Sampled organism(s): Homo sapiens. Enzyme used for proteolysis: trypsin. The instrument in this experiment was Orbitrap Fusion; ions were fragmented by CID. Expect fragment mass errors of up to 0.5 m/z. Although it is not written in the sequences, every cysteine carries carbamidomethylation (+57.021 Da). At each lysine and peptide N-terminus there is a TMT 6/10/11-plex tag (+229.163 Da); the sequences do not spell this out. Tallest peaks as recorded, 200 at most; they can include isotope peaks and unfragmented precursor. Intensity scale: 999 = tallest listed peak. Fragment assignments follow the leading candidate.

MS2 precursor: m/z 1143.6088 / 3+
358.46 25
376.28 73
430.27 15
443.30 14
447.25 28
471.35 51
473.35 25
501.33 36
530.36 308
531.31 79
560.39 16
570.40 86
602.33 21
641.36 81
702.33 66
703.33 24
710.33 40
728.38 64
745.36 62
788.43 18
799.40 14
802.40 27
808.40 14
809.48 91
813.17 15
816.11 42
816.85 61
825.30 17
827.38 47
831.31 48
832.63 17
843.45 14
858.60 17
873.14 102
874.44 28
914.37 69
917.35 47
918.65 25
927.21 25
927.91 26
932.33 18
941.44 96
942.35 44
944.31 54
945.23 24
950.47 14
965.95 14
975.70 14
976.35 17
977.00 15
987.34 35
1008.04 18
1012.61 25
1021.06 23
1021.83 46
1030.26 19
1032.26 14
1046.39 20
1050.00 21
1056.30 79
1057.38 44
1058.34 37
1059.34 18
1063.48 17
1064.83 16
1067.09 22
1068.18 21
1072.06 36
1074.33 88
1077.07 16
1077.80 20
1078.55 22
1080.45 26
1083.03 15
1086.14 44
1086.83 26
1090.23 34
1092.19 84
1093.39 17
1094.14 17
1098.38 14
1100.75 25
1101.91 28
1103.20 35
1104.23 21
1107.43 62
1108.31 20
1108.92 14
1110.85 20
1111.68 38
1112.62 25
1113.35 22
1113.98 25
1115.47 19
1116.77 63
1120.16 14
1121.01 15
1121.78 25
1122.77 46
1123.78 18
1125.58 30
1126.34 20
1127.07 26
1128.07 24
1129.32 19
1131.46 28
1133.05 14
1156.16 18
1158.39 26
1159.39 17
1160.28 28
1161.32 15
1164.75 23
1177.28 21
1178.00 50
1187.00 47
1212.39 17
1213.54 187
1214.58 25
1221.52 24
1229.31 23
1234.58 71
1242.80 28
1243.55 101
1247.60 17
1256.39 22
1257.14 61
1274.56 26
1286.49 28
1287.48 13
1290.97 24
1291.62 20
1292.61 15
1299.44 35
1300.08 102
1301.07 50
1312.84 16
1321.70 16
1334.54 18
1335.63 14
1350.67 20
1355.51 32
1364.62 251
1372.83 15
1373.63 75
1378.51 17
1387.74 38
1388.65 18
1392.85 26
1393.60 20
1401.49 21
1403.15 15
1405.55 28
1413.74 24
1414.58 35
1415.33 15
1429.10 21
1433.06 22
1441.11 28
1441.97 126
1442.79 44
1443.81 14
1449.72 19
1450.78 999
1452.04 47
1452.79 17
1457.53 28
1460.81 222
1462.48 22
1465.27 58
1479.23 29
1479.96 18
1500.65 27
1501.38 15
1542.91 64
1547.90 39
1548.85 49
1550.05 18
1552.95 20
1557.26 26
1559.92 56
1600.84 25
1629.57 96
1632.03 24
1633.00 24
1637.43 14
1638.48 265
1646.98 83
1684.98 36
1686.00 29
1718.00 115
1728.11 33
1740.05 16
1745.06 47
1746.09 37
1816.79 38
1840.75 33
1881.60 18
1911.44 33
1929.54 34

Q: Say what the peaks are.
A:
mz,ion
376.28,y1
530.36,y3
702.33,y5
831.31,y6
1387.74,y11
1684.98,y13
501.33,b3
602.33,b4
917.35,b6
1274.56,b9
1745.06,b11
873.14,b11 2+
941.44,b12 2+
1243.55,b17 2+
1300.08,b18 2+
1364.62,b19 2+
531.31,y3 isotope
703.33,y5 isotope
1388.65,y11 isotope
1686.00,y13 isotope
1746.09,b11 isotope

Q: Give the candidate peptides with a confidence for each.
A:
  SLATWENENKIHCTQTLLEGDGPK, probability 99%

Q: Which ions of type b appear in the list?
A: b3, b4, b6, b9, b11, b12, b17, b18 and b19.